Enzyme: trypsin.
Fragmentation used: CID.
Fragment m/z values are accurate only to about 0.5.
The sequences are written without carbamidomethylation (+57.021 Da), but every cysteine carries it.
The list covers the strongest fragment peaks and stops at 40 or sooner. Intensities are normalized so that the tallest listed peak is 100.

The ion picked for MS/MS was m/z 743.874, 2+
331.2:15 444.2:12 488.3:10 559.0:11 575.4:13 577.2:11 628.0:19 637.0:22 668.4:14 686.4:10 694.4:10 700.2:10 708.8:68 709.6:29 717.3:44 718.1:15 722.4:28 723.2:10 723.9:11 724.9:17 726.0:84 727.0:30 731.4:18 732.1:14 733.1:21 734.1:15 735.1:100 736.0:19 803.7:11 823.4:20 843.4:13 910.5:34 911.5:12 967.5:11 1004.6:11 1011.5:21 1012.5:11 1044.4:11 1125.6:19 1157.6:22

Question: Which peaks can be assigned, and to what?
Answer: 488.3 = y4, 575.4 = y5 +S, 722.4 = y6 +F, 823.4 = y7 +T, 910.5 = y8 +S, 1011.5 = y9 +T, 1125.6 = y10 +N, 637.0 = y11++ +F, 694.4 = y12++ +D, 577.2 = b5, 735.1 = precursor-H2O++, 723.2 = y6 iso1, 911.5 = y8 iso1, 1012.5 = y9 iso1

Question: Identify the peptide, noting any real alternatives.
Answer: {"VDFNTSTFSDILK": "99%"}

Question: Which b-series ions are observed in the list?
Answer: b5.

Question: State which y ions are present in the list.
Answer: y4, y5, y6, y7, y8, y9, y10, y11 and y12.

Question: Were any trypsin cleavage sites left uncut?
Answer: It has none.

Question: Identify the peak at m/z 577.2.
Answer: At m/z 577.2: b5, corresponding to the first 5 residues (VDFNT), charge 1+.